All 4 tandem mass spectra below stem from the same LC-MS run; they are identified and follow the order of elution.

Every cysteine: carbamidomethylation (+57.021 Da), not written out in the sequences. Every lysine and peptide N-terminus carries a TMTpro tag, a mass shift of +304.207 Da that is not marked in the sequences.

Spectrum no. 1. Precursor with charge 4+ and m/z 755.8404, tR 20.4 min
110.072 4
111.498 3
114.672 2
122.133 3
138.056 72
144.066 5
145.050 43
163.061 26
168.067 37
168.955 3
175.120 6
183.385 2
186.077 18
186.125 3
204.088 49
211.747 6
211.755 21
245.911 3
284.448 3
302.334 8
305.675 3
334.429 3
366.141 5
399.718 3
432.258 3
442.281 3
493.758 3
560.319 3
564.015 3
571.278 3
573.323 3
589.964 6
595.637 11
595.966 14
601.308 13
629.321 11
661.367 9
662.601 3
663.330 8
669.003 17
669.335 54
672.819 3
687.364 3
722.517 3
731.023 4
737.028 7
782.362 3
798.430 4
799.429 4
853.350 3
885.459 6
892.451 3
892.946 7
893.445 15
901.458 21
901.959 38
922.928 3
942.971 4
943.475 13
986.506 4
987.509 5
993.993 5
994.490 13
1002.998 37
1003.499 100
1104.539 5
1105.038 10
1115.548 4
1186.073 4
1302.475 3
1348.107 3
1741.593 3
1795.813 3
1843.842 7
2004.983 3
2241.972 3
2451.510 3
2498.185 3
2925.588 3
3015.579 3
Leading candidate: HMN(HexNAc2Hex5)ETSHTQGSLR as its M+2 isotope - 90%
Chemical formula: C113[13C]7H197N25[15N]2O60S | Monoisotopic mass: 3017.3090 Da | Bonds covered: 10 of 12
Marked peaks: Y1^2 iso1 = 1003.499; oxonium HexNAc fragment = 138.056; Y1^3 iso1 = 669.335; oxonium HexNAc = 204.088; Y0^2 iso1 = 901.959; oxonium HexNAc-2H2O = 168.067; Y1^2 = 1002.998; Y0^2 = 901.458; oxonium HexNAc-H2O = 186.077; Y1^3 = 669.003; Y0^3 = 601.308; Y2^2 iso1 = 1105.038; y6 = 661.367; y1 = 175.120; y8 = 885.459; oxonium HexHexNAc = 366.141; y9 iso1 = 987.509; oxonium HexNAc fragment = 144.066; Y2^2 = 1104.539; y10 = 1115.548; immonium H = 110.072; y9 = 986.506; y7 iso1 = 799.429; y7 = 798.430; b2 = 573.323; y4 = 432.258; b1 = 442.281; y7^2 = 399.718; y5 = 560.319; b7^2 = 571.278; Y1 = 2004.983; y9^2 = 493.758; b3 = 687.364

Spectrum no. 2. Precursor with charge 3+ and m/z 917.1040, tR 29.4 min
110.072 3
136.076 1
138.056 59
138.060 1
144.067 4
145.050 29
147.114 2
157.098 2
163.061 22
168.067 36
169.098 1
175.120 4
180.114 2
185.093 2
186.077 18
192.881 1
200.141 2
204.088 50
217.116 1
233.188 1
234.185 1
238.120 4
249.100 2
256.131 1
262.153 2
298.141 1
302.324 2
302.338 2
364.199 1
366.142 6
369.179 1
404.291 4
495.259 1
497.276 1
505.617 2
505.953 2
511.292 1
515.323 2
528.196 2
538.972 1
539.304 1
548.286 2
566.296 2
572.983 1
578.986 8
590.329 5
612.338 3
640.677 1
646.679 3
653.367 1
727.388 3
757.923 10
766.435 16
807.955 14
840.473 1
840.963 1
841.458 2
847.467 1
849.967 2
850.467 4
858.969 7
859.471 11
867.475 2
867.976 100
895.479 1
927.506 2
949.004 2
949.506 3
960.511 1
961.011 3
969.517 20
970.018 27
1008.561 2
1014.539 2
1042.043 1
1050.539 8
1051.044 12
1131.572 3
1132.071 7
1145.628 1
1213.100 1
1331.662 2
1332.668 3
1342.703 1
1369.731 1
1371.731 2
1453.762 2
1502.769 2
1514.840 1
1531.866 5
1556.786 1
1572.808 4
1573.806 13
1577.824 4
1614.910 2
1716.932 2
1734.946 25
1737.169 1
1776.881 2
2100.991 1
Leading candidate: VNSSLHSQISR, glycosylated (about 1216 Da of glycan, composition uncertain), taking the precursor as the M+1 isotope peak - 90%
Marked peaks: Y1^2 = 867.976; oxonium HexNAc fragment = 138.056; oxonium HexNAc = 204.088; oxonium HexNAc-2H2O = 168.067; Y2^2 iso1 = 970.018; Y1 = 1734.946; Y2^2 = 969.517; oxonium HexNAc-H2O = 186.077; Y0^2 = 766.435; Y3^2 iso1 = 1051.044; Y1^3 = 578.986; Y3^2 = 1050.539; Y4^2 iso1 = 1132.071; oxonium HexHexNAc = 366.142; y5 = 590.329; Y0 = 1531.866; y1 = 175.120; oxonium HexNAc fragment = 144.067; y6 = 727.388; Y4^2 = 1131.572; Y2^3 = 646.679; immonium H = 110.072; y9 = 1014.539; y2 = 262.153; y8 = 927.506; oxonium Hex2HexNAc = 528.196; Y0^3 = 511.292; y7 = 840.473; y6^2 = 364.199

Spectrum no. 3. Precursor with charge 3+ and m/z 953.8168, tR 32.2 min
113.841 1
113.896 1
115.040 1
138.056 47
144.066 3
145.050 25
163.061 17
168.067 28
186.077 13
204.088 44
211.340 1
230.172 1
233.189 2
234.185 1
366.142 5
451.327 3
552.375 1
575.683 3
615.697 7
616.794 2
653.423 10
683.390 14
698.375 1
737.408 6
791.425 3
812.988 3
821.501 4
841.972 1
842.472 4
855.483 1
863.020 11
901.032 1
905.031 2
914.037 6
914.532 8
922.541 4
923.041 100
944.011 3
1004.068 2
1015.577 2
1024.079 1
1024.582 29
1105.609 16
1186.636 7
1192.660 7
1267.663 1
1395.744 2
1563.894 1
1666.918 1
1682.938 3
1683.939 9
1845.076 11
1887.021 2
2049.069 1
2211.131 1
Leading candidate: IRNVSDTTK carrying about 1216 Da of N-glycan of unsettled composition, taking the precursor as the M+1 isotope peak - 90%
Marked peaks: Y1^2 = 923.041; oxonium HexNAc fragment = 138.056; oxonium HexNAc = 204.088; Y2^2 = 1024.582; oxonium HexNAc-2H2O = 168.067; Y3^2 = 1105.609; Y2^3 = 683.390; oxonium HexNAc-H2O = 186.077; Y1 = 1845.076; y3 = 653.423; Y1^3 = 615.697; Y4^2 = 1186.636; Y3^3 = 737.408; oxonium HexHexNAc = 366.142; Y0^2 = 821.501; oxonium HexNAc fragment = 144.066; Y4^3 = 791.425; y1 = 451.327; y2 = 552.375; y5 = 855.483; Y5^2 = 1267.663

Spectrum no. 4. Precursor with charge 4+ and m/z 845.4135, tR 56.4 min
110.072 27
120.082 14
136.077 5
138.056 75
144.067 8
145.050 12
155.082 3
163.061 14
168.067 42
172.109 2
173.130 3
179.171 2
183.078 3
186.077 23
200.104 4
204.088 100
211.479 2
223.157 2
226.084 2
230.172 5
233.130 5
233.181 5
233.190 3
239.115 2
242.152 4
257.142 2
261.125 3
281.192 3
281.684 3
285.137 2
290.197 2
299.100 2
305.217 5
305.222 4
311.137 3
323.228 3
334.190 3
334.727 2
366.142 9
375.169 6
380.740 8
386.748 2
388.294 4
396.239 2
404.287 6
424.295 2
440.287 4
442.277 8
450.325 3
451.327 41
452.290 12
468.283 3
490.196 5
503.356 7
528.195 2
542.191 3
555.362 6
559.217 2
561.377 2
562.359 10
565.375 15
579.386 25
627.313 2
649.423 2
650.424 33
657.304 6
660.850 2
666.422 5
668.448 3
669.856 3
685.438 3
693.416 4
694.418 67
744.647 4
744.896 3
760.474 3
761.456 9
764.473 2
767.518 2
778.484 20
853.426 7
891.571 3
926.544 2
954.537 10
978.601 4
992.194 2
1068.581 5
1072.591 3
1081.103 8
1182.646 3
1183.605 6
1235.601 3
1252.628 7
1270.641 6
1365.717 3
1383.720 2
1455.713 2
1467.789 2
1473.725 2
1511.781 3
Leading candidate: FLEPYNDSIQAQK plus an N-glycan near 1216 Da; its composition is open, taking the precursor as the M+1 isotope peak - 90%
Marked peaks: oxonium HexNAc = 204.088; oxonium HexNAc fragment = 138.056; b3 = 694.418; oxonium HexNAc-2H2O = 168.067; y1 = 451.327; y3 = 650.424; y2 = 579.386; oxonium HexNAc-H2O = 186.077; y4 = 778.484; b2 = 565.375; immonium F = 120.082; b1 = 452.290; b5 = 954.537; y2-NH3 = 562.359; y4-NH3 = 761.456; oxonium HexHexNAc = 366.142; Y0^2 = 1081.103; oxonium HexNAc fragment = 144.067; b8-H2O = 1252.628; b8 = 1270.641; b7 = 1183.605; internal PYN = 375.169; immonium Y = 136.077; a3 = 666.422; internal PY-CO = 233.130; internal PYND = 490.196; intact tag = 305.217; b6 = 1068.581; internal QA = 200.104; y6 = 978.601; internal IQ = 242.152; Y1^2 = 1182.646; internal PY = 261.125; y2-NH3^2 = 281.684; y5 = 891.571; b9-H2O = 1365.717; y4-H2O = 760.474; b10 = 1511.781; internal QA-CO = 172.109; y2-H2O = 561.377; y2^2 = 290.197; a1 = 424.295; oxonium Hex2HexNAc = 528.195; b9 = 1383.720; y10 = 1467.789; a5 = 926.544

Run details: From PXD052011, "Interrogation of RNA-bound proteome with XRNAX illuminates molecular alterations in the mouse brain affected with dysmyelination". The sample was sourced from Mus musculus. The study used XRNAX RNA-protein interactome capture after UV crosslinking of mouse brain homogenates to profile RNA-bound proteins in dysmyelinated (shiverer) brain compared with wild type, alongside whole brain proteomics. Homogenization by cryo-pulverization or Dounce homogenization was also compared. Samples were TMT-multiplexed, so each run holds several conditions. Sample details: material: whole brain. The digest was prepared with trypsin. Spectra from Q Exactive HF-X, fragmentation method HCD.